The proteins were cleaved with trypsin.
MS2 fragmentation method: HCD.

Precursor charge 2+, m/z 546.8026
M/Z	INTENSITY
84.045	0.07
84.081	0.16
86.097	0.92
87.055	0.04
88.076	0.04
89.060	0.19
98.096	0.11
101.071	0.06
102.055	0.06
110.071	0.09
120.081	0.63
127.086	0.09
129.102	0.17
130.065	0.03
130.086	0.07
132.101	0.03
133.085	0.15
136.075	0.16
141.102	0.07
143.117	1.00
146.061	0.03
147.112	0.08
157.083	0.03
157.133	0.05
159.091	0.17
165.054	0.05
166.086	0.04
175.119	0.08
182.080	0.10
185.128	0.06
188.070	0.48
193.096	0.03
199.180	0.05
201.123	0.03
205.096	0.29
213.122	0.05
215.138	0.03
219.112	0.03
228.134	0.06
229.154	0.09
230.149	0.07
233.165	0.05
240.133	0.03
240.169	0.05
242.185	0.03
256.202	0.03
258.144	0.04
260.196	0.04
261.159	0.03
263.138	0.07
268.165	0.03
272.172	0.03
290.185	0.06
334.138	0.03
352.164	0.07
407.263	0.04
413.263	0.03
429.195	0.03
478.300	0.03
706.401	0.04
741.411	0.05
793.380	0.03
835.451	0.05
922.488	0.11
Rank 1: (+57.02)-ISELDAFLK (moderate, 75%)
Precursor neutral mass: 1091.591 Da
Assigned peaks: [(84.045, "imm E-H2O"), (84.081, "imm K-NH3"), (86.097, "imm L/I"), (102.055, "imm E"), (120.081, "imm F"), (129.102, "y1-H2O"), (130.086, "y1-NH3"), (143.117, "a1"), (147.112, "y1"), (219.112, "AF internal"), (230.149, "a2"), (233.165, "FL-CO internal"), (240.133, "b2-H2O"), (242.185, "y2-H2O"), (258.144, "b2"), (260.196, "y2"), (261.159, "FL internal"), (334.138, "DAF internal"), (407.263, "y3"), (429.195, "ELDA internal"), (478.300, "y4"), (835.451, "y7"), (922.488, "y8")]